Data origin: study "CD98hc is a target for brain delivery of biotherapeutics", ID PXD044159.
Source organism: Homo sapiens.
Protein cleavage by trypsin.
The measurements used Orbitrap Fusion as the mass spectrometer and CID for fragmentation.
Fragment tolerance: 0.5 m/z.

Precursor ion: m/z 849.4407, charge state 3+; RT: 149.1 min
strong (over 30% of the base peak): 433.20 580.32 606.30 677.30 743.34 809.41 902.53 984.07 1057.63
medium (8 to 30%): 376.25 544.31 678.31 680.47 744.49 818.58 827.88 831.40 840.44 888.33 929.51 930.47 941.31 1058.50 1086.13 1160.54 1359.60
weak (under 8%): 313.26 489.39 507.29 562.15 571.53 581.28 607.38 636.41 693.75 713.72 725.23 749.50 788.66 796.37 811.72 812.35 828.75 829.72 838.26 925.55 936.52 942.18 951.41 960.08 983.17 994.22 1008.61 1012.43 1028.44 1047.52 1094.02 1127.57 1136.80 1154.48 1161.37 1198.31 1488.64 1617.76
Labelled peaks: 376.25: y1+ +K[+229.1629], 433.20: y2+ +G, 580.32: y3+ +F, 743.34: y4+ +Y, 929.51: y5+ +W, 1058.50: y6+ +E, 693.75: y9++ +QAE, 507.29: b2+ +[+229.1629]-NY, 606.30: b3+ +V, 677.30: b4+ +A, 1047.52: b8+, 1160.54: b9+ +I, 1359.60: b11+ +QA, 680.47: b11++, 1488.64: b12+ +E, 1617.76: b13+ +E, 809.41: b13++, 902.53: b14++ +W, 984.07: b15++ +Y, 1057.63: b16++ +F, 1086.13: b17++ +G, 581.28: y3+ 13C, 607.38: b3+ 13C, 678.31: b4+ 13C, 744.49: y4+ 13C, 930.47: y5+ 13C, 1161.37: b9+ 13C
Best candidate: [+229.1629]-NYVAPADSIQAEEWYFGK[+229.1629] - 99%
Intensity explained: 74%; Protein: Tyrosine-protein kinase Yes (YES1, P07947); Protein's organism: Homo sapiens; Measured neutral mass: 2545.300 Da; Stretches of unproven order: N1-Y2, P5-S8, Q10-A11